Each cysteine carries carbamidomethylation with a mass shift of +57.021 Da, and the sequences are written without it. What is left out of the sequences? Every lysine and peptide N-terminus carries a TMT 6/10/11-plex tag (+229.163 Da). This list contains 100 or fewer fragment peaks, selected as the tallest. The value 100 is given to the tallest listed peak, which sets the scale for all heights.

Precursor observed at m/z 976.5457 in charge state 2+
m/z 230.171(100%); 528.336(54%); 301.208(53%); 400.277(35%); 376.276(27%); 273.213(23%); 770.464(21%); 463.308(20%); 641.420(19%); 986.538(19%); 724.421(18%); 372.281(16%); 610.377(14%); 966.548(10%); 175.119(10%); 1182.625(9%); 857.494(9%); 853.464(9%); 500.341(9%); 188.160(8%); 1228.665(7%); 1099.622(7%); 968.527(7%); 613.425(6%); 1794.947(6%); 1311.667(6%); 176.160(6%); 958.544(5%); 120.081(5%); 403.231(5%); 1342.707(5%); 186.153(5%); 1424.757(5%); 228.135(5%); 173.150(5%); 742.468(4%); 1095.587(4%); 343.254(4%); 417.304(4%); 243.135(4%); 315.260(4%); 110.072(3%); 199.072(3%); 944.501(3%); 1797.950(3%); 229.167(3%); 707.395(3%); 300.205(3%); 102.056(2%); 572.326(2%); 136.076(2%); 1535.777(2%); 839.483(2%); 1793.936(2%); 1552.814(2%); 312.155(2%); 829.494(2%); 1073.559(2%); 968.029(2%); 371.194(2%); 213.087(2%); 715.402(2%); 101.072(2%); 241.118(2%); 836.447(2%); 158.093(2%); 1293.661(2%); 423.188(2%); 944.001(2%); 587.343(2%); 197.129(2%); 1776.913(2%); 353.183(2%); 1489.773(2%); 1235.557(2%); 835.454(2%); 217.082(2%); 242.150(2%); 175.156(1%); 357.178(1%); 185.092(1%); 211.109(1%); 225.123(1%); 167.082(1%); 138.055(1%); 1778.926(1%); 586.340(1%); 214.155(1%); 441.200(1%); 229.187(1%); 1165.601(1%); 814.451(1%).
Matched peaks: immonium Q at 101.072 | immonium E at 102.056 | immonium F at 120.081 | internal ES-18 at 199.072 | internal QL-28 at 214.155 | internal ES at 217.082 | internal LE-18 at 225.123 | internal VQ at 228.135 | intact tag at 230.171 | internal QL at 242.150 | internal LE at 243.135 | a1 at 273.213 | b1 at 301.208 | internal QLE-18 at 353.183 | internal LEN at 357.178 | internal QLE at 371.194 | a2 at 372.281 | y1 at 376.276 | b2 at 400.277 | y2 at 463.308 | a3 at 500.341 | b3 at 528.336 | y3 at 610.377 | a4 at 613.425 | b4 at 641.420 | y4-17 at 707.395 | y4 at 724.421 | a5 at 742.468 | b5 at 770.464 | a6 at 829.494 | y5-18 at 835.454 | b6-18 at 839.483 | y5 at 853.464 | b6 at 857.494 | a7 at 958.544 | y6 at 966.548 | precursor-17^2 at 968.029 | b7-18 at 968.527 | b7 at 986.538 | y7 at 1095.587 | b8 at 1099.622 | y8-17 at 1165.601 | y8 at 1182.625 | b9 at 1228.665 | y9-18 at 1293.661 | y9 at 1311.667 | b10 at 1342.707 | y10 at 1424.757 | b11 at 1489.773 | y11-17 at 1535.777 | y11 at 1552.814
Suggested sequence: AVQLESELENFSK (confidence 99%)
PTMs: only the fixed ones
Precursor mass error: +5.1 ppm
Explained intensity: 83%
Bonds covered: 12 of 12
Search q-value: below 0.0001
Source protein: Mitofusin-1 (Mfn1, Q811U4)
Residues: 719-731
Organism: Mus musculus
Order not shown by the fragments: none

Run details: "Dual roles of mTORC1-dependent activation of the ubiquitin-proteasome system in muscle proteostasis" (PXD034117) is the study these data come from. Sample from Mus musculus. Experimental condition: material: skeletal muscle. Cleavage enzyme: trypsin. The peptides were measured on Q Exactive HF.